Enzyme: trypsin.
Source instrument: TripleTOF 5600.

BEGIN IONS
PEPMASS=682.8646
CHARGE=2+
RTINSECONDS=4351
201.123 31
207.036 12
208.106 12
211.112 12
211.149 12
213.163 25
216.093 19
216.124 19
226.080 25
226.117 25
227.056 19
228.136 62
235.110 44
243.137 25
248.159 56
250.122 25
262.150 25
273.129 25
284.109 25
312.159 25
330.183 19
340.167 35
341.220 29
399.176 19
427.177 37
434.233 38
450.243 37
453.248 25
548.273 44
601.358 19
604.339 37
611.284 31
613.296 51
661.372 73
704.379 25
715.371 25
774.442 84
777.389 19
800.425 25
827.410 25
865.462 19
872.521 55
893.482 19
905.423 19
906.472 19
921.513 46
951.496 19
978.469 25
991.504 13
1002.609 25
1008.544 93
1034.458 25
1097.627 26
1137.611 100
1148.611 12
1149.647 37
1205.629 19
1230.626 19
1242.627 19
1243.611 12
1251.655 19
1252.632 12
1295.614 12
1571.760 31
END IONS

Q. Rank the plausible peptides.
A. LNESFLLNWTK
Estimated probability: 0.99
Close rivals: none close

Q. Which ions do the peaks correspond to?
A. 248.159 (y2), 434.233 (y3), 548.273 (y4), 661.372 (y5), 774.442 (y6), 921.513 (y7), 1008.544 (y8), 1137.611 (y9), 1251.655 (y10), 228.136 (b2), 991.504 (y8-NH3), 211.112 (b2-NH3), 427.177 (b4-NH3), 800.425 (b7-NH3)

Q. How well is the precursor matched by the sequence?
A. That is an error of +0.8 ppm, since the calculated m/z is 682.8641.

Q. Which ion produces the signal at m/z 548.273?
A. m/z 548.273, ion y4, the last 4 residues (NWTK), charge 1+.

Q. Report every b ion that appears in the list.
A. b2.